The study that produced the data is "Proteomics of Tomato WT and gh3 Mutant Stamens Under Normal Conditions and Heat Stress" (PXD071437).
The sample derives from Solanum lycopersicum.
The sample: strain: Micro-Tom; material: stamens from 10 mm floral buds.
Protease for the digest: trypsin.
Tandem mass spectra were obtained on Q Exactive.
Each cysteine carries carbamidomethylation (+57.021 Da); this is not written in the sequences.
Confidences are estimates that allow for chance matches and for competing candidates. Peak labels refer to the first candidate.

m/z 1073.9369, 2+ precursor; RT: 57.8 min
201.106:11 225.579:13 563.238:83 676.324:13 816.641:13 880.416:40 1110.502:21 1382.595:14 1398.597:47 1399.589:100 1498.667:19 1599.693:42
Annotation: 563.238 = y_5, 676.324 = y_6 +I, 880.416 = y_8 +GF, 1110.502 = y_10 +TE, 1399.589 = y_12 +CQ(+0.98), 1498.667 = y_13 +V, 1599.693 = y_14 +T
Assignment: DSNCATVCQ(+0.98)TEGFIGGNCR, 80% / DSN(+0.98)CATVCQTEGFIGGNCR, 5% / something else, 15%
These differ only in where the modification sits.
Protein match: Defensin protein (LOC101263224, B1N679)
Location: 49-67